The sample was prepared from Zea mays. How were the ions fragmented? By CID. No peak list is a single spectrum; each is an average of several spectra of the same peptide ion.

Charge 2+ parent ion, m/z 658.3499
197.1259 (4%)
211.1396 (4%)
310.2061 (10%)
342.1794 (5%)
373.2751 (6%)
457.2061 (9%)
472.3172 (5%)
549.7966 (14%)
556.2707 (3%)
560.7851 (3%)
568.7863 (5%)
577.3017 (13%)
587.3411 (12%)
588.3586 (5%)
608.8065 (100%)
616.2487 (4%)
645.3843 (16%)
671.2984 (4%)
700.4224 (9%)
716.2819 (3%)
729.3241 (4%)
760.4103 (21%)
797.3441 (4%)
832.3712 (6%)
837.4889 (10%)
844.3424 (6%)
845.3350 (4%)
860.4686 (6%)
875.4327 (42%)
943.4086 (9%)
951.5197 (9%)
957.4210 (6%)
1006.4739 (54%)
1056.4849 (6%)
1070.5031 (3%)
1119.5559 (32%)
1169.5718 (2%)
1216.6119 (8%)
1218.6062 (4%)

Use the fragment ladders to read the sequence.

A precursor at m/z 658.3499 with charge 2+ means a neutral mass of 1314.685 Da.

Series: y; read from: C-terminus; start: water plus a proton (19.018):
y? 373.2751: +354.2573 = a gap, left open
y? 588.3586: +215.0835 = a mass that would fit N + T, or Q + S
y? 645.3843: +57.0257 = G
y? 760.4103: +115.0260 = D
y? 875.4327: +115.0224 = D
y? 1006.4739: +131.0412 = M
y? 1119.5559: +113.0820 = L/I
y? 1216.6119: +97.0560 = P
From the last y ion up to MH+: 99.08 = V

b series (read from the N-terminus; start 1.007, a proton):
b2 197.1259: +196.1186 = a mass that would fit P + V
b3 310.2061: +113.0802 = L/I
b5 556.2707: +246.0646 = a mass that would fit D + M
b6 671.2984: +115.0277 = D
b? 943.4086: +272.1102 = a gap, left open
b? 1056.4849: +113.0763 = L/I
b? 1169.5718: +113.0869 = L/I
The whole peptide (MH+ - H2O) lies 128.11 above the last b ion, matching K

From these steps alone: VPLMDDG{215.0835}LLK. Leu and Ile weigh the same, so both are written L.

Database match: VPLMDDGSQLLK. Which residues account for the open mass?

SQ accounts for the 215.0835 gap (calc. 215.091).
Its calculated mass is 1314.685 Da, and the precursor gives 1314.685.

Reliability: 99%
Fragment annotation:
  197.1259 b2
  211.1396 int. PL
  310.2061 b3
  342.1794 int. PLM
  373.2751 y3
  457.2061 int. PLMD
  556.2707 b5
  588.3586 y5
  608.8065 y11^2
  645.3843 y6
  671.2984 b6
  760.4103 y7
  797.3441 b8-18
  875.4327 y8
  943.4086 b9
  1006.4739 y9
  1056.4849 b10
  1119.5559 y10
  1169.5718 b11
  1216.6119 y11